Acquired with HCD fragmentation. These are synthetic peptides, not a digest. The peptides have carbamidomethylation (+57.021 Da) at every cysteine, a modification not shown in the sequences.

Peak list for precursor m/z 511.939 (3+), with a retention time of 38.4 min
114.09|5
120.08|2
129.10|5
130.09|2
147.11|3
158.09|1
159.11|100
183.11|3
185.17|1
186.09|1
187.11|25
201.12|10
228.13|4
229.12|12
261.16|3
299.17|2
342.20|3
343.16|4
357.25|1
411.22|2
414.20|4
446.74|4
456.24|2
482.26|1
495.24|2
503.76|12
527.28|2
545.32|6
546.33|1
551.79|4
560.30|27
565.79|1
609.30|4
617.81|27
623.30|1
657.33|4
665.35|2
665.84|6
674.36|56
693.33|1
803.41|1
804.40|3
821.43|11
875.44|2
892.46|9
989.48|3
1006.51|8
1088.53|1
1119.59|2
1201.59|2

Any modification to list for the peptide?
No reportable modification.

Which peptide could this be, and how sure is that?
SVLDLNAFERQNK
ID confidence: very high

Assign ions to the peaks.
147.11 → y1
261.16 → y2
545.32 → y4
674.36 → y5
821.43 → y6
411.22 → y6 2+
892.46 → y7
446.74 → y7 2+
1006.51 → y8
503.76 → y8 2+
1119.59 → y9
560.30 → y9 2+
617.81 → y10 2+
187.11 → b2
129.10 → y1-H2O
130.09 → y1-NH3
657.33 → y5-NH3
804.40 → y6-NH3
875.44 → y7-NH3
495.24 → y8-NH3 2+
551.79 → y9-NH3 2+
609.30 → y10-NH3 2+
665.35 → y11-H2O 2+
665.84 → y11-NH3 2+
159.11 → a2
158.09 → int. NA-CO
186.09 → int. NA
201.12 → int. LD-CO
228.13 → int. LN
229.12 → int. LD
299.17 → int. LNA
342.20 → int. LDL
343.16 → int. DLN
414.20 → int. DLNA
456.24 → int. LDLN
120.08 → immonium F

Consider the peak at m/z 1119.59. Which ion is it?
m/z 1119.59 is due to y9, that is, the last 9 residues (LNAFERQNK), charge 1+.